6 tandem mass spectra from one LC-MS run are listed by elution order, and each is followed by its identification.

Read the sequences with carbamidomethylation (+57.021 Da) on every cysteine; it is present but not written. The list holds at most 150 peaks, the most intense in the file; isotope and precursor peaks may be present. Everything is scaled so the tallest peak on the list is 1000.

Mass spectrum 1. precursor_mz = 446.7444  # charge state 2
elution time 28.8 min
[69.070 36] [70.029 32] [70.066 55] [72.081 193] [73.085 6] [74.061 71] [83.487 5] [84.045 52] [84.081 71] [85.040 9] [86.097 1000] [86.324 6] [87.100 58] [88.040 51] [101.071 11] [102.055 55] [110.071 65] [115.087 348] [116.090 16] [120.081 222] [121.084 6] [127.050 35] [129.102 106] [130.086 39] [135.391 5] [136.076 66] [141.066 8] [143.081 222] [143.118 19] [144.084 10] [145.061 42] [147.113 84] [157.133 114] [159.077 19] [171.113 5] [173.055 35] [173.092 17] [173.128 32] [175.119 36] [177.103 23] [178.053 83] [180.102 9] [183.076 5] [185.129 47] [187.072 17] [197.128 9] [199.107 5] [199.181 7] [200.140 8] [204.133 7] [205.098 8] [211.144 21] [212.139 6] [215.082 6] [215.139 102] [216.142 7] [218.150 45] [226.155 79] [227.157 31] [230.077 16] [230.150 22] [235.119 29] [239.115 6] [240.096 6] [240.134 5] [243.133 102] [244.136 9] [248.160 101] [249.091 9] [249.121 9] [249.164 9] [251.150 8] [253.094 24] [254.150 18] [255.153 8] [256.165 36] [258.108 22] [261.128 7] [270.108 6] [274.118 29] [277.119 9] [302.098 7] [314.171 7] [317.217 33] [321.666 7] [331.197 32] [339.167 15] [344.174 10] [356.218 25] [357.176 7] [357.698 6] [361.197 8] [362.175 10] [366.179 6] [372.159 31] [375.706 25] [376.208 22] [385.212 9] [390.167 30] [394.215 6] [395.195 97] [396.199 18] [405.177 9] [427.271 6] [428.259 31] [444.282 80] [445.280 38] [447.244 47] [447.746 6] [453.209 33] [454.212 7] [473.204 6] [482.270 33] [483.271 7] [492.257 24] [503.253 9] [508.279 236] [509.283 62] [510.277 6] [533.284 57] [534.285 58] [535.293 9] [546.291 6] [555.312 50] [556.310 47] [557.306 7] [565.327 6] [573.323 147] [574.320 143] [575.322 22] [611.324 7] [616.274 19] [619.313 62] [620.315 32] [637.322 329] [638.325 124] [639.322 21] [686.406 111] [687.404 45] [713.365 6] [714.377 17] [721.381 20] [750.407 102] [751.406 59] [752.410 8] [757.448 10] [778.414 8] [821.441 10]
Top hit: AAIELM(+15.99)TK (0.99)
Chemical formula: C38H69N9O13S
Taxon: Amycolatopsis mediterranei
Precursor neutral mass: 891.474 Da
Order taken from the database: none
What each peak is:
  74.061 immonium T
  84.045 immonium E-18
  84.081 immonium K-17
  86.097 immonium L/I
  87.100 immonium L/I 13C
  102.055 immonium E
  115.087 a2
  116.090 a2 13C
  129.102 y1-18
  130.086 y1-17
  143.081 b2
  144.084 b2 13C
  147.113 y1
  157.133 int(AI-28)
  185.129 int(AI)
  215.139 int(IE-28)
  216.142 int(IE-28) 13C
  230.150 y2-18
  243.133 int(IE)
  244.136 int(IE) 13C
  248.160 y2
  249.091 int(M(+15.99)T)
  249.164 y2 13C
  256.165 b3
  261.128 int(LM(+15.99))
  314.171 int(AIE)
  331.197 y3-64
  356.218 int(IEL)
  362.175 int(LM(+15.99)T)
  372.159 int(ELM(+15.99)-18)
  375.706 y6^2
  376.208 y6^2 13C
  385.212 b4
  390.167 int(ELM(+15.99))
  395.195 y3
  396.199 y3 13C
  444.282 y4-64
  503.253 int(IELM(+15.99))
  508.279 y4
  509.283 y4 13C
  573.323 y5-64
  619.313 y5-18
  620.315 y5-18 13C
  637.322 y5
  638.325 y5 13C
  686.406 y6-64
  687.404 y6-64 13C
  750.407 y6
  751.406 y6 13C
  752.410 y6 13C2
  757.448 y7-64
  821.441 y7

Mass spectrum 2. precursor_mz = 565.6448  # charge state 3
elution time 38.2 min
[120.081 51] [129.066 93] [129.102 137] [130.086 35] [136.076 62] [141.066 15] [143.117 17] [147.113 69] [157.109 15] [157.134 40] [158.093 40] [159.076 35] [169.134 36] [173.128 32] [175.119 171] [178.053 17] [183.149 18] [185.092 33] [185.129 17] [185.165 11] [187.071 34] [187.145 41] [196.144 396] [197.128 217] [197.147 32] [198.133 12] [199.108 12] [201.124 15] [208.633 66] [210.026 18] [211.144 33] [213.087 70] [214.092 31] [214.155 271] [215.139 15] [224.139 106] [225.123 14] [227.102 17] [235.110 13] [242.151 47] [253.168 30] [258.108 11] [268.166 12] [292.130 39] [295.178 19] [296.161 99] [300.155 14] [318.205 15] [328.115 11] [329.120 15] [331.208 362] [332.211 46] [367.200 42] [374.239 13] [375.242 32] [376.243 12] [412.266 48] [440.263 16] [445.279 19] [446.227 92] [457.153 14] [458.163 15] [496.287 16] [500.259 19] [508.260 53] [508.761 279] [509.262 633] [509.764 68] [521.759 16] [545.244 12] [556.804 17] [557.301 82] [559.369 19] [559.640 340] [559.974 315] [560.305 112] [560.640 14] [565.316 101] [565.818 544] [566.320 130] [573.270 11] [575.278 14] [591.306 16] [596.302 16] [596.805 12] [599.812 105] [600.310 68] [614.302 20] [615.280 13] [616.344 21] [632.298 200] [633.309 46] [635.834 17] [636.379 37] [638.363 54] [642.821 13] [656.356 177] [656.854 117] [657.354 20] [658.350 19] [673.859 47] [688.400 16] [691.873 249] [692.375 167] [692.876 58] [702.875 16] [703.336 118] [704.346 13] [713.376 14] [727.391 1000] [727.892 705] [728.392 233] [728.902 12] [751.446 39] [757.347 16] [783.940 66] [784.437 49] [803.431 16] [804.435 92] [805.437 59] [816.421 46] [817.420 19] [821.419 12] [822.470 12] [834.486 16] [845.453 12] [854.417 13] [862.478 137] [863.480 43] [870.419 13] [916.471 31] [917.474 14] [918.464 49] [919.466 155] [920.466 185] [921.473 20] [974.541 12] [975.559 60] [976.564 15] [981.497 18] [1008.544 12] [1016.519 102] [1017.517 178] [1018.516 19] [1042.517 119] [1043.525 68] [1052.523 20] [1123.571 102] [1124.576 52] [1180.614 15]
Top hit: QIAALRPELAGEDGVR (0.99)
Chemical formula: C72H123N23O24
Taxon: Amycolatopsis mediterranei
Precursor neutral mass: 1693.913 Da
Order taken from the database: P7-E8, E12-D13, G14-V15
What each peak is:
  129.066 int(AG)
  157.109 y1-18
  157.134 int(IA-28)
  158.093 y1-17
  159.076 int(GE-28)
  175.119 y1
  185.129 int(IA)
  187.071 int(GE)
  199.108 int(PE-28)
  214.155 a2
  224.139 b2-18
  225.123 b2-17
  227.102 int(PE)
  242.151 b2
  258.108 int(AGE)
  295.178 b3-18
  296.161 b3-17
  318.205 b6-18^2
  331.208 y3
  332.211 y3 13C
  367.200 b4-17
  412.266 int(AALR)
  496.287 int(LRPE)
  521.759 y10^2
  559.640 prec-18^3
  559.974 prec-18^3 13C
  560.305 prec-18^3 13C2
  560.640 prec-18^3 13C3
  575.278 y5
  599.812 y11^2
  600.310 y11^2 13C
  616.344 b12-18^2
  632.298 y6
  636.379 b6-17
  656.356 y12^2
  656.854 y12^2 13C
  657.354 y12^2 13C2
  673.859 b13-18^2
  691.873 y13^2
  692.375 y13^2 13C
  692.876 y13^2 13C2
  703.336 y7
  704.346 y7 13C
  727.391 y14^2
  727.892 y14^2 13C
  728.392 y14^2 13C2
  783.940 y15^2
  784.437 y15^2 13C
  816.421 y8
  817.420 y8 13C
  862.478 b8-17
  863.480 b8-17 13C
  975.559 b9-17
  976.564 b9-17 13C
  1042.517 y10
  1043.525 y10 13C
  1180.614 y11-18

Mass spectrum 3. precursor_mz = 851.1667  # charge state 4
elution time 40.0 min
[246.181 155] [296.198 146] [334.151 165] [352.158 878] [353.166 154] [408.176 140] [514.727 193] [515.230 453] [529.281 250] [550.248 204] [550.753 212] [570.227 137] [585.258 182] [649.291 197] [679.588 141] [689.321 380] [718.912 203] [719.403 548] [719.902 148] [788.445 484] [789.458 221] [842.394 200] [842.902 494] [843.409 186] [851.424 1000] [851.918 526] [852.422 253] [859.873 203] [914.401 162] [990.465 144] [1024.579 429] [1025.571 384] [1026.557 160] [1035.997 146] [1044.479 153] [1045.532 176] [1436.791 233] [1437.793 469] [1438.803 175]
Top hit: DVHPNDHVNASQSSNDTFPTTIHVAATEAVVK (0.90)
Chemical formula: C145H225N43O52
Taxon: Amycolatopsis mediterranei
Precursor neutral mass: 3400.638 Da
Order taken from the database: D1-H3, P4-H7, S11-F18, P19-I22, H23-V24, A25-V30, V31-K32
What each peak is:
  246.181 y2
  334.151 b3-18
  352.158 b3
  408.176 b7^2
  514.727 b9^2
  550.248 b10^2
  550.753 b10^2 13C
  585.258 b11-17^2
  649.291 b12-17^2
  718.912 y14^2
  788.445 y8
  914.401 b8
  1024.579 y10
  1035.997 y20-17^2
  1436.791 y14

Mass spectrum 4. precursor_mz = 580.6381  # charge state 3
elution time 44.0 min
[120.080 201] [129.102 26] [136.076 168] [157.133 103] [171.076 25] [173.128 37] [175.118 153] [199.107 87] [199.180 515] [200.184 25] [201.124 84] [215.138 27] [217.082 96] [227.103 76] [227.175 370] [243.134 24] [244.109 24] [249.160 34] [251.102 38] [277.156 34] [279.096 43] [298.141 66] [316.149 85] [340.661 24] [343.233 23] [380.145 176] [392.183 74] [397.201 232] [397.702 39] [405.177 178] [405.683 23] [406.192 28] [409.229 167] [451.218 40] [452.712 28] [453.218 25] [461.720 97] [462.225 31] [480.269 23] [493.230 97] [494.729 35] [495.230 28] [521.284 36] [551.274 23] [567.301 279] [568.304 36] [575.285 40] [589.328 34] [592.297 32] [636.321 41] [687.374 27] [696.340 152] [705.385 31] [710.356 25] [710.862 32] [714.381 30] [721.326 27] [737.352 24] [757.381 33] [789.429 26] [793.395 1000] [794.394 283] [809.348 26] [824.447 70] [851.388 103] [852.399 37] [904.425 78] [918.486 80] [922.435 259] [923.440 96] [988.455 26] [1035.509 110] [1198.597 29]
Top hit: LLVTDYLEPESAPHR (0.99)
Chemical formula: C78H122N20O25
Taxon: Amycolatopsis mediterranei
Precursor neutral mass: 1738.892 Da
Order taken from the database: V3-D5, P13-H14
What each peak is:
  136.076 immonium Y
  173.128 int(VT-28)
  175.118 y1
  199.107 int(EP-28)
  199.180 a2
  200.184 a2 13C
  201.124 int(VT)
  215.138 int(LE-28)
  217.082 int(TD)
  227.103 int(EP)
  227.175 b2
  243.134 int(LE)
  249.160 int(YL-28)
  251.102 int(DY-28)
  277.156 int(YL)
  279.096 int(DY)
  298.141 int(VTD-18)
  316.149 int(VTD)
  380.145 int(TDY)
  392.183 int(DYL)
  397.201 y7^2
  397.702 y7^2 13C
  409.229 y3
  452.712 y8-18^2
  453.218 y8-18^2 13C
  461.720 y8^2
  462.225 y8^2 13C
  480.269 y4
  493.230 int(TDYL)
  567.301 y5
  568.304 y5 13C
  687.374 b6-18
  696.340 y6
  705.385 b6
  757.381 y13^2
  793.395 y7
  794.394 y7 13C
  904.425 y8-18
  922.435 y8
  923.440 y8 13C
  1035.509 y9
  1198.597 y10
Likely interfering peptide: ERQEHELINNTDFGLLHNTDFAQR (5+, m/z 580.28): y4 521.284, y6 737.352, b6 809.348, y8 988.455

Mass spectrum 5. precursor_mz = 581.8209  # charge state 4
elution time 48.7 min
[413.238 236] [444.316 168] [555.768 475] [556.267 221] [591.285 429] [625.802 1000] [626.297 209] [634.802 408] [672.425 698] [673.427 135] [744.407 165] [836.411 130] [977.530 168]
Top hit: YRVPIDHDNASLGTIDIALLK (0.90)
Chemical formula: C104H170N28O32
Taxon: Amycolatopsis mediterranei
Precursor neutral mass: 2323.254 Da
Order taken from the database: Y1-D6, H7-N9, L12-I15, D16-I17, A18-K21
What each peak is:
  413.238 int(IDIA)
  444.316 y4
  555.768 b9^2
  556.267 b9^2 13C
  591.285 b10^2
  625.802 b11-18^2
  634.802 b11^2
  672.425 y6
  673.427 y6 13C
  744.407 b6

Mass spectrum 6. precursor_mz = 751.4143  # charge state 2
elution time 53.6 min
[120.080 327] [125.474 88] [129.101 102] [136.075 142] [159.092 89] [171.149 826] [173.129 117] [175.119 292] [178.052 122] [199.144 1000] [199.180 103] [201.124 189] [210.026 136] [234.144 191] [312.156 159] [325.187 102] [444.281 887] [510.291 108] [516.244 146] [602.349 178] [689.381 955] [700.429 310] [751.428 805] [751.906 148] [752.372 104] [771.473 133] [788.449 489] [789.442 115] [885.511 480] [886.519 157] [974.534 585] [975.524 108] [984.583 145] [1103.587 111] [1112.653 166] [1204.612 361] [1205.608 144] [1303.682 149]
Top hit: VVVTEWVSGTPLSK (0.99)
Chemical formula: C69H112N16O21
Taxon: Amycolatopsis mediterranei
Precursor neutral mass: 1500.814 Da
Order taken from the database: T4-E5, G9-T10, P11-L12, S13-K14
What each peak is:
  129.101 y1-18
  159.092 immonium W
  171.149 a2
  173.129 int(VT-28)
  199.144 b2
  201.124 int(VT)
  234.144 y2
  444.281 y4
  510.291 b5-18
  516.244 int(VTEW)
  602.349 y6
  689.381 y7
  788.449 y8
  974.534 y9
  1204.612 y11
  1205.608 y11 13C
  1303.682 y12

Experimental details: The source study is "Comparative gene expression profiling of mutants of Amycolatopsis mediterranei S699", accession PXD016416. Species: Amycolatopsis mediterranei S699. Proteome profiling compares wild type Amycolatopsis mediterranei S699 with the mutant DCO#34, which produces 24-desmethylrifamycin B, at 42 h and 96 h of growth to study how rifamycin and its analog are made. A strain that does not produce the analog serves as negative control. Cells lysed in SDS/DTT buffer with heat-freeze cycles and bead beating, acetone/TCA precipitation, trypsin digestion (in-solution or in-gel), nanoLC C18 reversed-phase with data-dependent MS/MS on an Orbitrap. Sample details: material: cells. Protease for the digest: trypsin. Measured on Q Exactive.